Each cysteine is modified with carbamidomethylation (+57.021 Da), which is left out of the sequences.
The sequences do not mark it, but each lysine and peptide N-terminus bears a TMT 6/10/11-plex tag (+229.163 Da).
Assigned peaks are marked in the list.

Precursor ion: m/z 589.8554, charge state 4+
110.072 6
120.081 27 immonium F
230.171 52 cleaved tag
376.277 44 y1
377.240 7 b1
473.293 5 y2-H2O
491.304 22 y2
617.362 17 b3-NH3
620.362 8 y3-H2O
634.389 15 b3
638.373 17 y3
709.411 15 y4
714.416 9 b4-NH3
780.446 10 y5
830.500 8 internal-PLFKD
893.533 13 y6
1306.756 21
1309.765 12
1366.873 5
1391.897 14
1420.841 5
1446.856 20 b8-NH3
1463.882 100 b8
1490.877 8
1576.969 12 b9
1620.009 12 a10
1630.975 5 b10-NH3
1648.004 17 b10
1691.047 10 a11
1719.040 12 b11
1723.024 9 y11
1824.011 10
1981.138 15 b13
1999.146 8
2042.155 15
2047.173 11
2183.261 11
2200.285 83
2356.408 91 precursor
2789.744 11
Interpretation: FTRPLFKDLAAFDK, near certain, 99%
PTMs: only the fixed ones; Calculated mass: 2355.3923 Da; Precursor mass error: +0.1 ppm; Intensity explained: 72%; Backbone bonds with an ion: 8 of 13; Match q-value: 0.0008; Protein match: Leukotriene A-4 hydrolase (LTA4H, P09960); Residues: 567-580; Organism: Homo sapiens

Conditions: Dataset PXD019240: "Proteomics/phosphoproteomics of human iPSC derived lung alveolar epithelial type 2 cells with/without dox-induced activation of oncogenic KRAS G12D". Organism(s): Homo sapiens. Recorded for this sample: strain: iPSC line with NKX2-1 GFP and SFTPC tdTomato reporters; material: iPSC-derived alveolar epithelial type 2 cells; genotype: doxycycline-inducible KRAS G12D in AAVS1; extract: whole proteome; tmt mix: doxycycline vs vehicle. The digesting enzyme was trypsin. Acquisition was done on Q Exactive HF-X. Fragment m/z values are singly charged equivalents where a charge could be assigned, and as recorded otherwise.